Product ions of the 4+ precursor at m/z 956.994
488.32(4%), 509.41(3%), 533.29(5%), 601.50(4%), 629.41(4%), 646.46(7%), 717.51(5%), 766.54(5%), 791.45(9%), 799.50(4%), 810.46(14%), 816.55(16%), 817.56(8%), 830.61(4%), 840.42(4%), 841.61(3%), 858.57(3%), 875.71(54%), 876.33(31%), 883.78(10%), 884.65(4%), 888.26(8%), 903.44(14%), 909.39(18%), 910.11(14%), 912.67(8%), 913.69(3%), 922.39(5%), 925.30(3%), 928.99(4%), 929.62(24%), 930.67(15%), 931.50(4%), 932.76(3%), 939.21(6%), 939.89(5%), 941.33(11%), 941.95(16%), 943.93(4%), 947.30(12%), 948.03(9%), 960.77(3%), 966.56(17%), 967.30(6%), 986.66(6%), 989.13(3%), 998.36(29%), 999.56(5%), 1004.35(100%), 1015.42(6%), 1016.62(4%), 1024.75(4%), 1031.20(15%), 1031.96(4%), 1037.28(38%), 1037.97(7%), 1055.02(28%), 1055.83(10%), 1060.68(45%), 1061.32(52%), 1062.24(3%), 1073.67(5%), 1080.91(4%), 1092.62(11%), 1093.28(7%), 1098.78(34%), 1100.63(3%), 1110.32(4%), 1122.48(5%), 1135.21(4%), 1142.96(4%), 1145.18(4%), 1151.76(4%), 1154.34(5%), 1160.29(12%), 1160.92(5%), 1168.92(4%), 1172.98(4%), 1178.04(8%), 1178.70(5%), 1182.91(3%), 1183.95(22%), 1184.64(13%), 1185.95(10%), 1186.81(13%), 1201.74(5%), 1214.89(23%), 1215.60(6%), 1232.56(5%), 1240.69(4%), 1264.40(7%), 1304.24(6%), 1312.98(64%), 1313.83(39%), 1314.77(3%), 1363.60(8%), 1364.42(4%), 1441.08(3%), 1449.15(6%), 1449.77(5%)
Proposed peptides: {"IYAGQIAVLGNTPVGPIIQEMKEQEQEHLETFNK": "99%"}
Calculated monoisotopic mass: 3823.9455 Da | Explained intensity: 38% | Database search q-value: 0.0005 | Residues whose order the peaks leave open: I1-Y2, G4-Q5, P13-V14, P16-E27, H28-K34
Peak annotations: 1312.98 -> y22++; 875.71 -> y22+++; 1060.68 -> y28+++; 1037.28 -> y27+++; 929.62 -> b9; 1214.89 -> y20++; 1183.95 -> y32+++; 909.39 -> y23+++; 816.55 -> b8; 930.67 -> b9 isotope; 810.46 -> y20+++; 1184.64 -> b12-NH3; 1160.29 -> y31+++; 947.30 -> y24+++; 1185.95 -> y19++; 791.45 -> y19+++; 888.26 -> y7; 817.56 -> b8 isotope; 646.46 -> b6; 986.66 -> b10; 533.29 -> b5; 717.51 -> b7; 1201.74 -> b12; 1100.63 -> b11

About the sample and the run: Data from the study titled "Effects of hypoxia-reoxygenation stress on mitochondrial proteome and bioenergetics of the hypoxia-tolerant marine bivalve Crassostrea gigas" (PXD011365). Source organism: Magallana gigas. Recorded for this sample: material: gill mitochondria; extract: phosphoprotein-enriched mitochondrial proteins. Digestion was done with trypsin. Expect fragment mass errors of up to 0.5 m/z.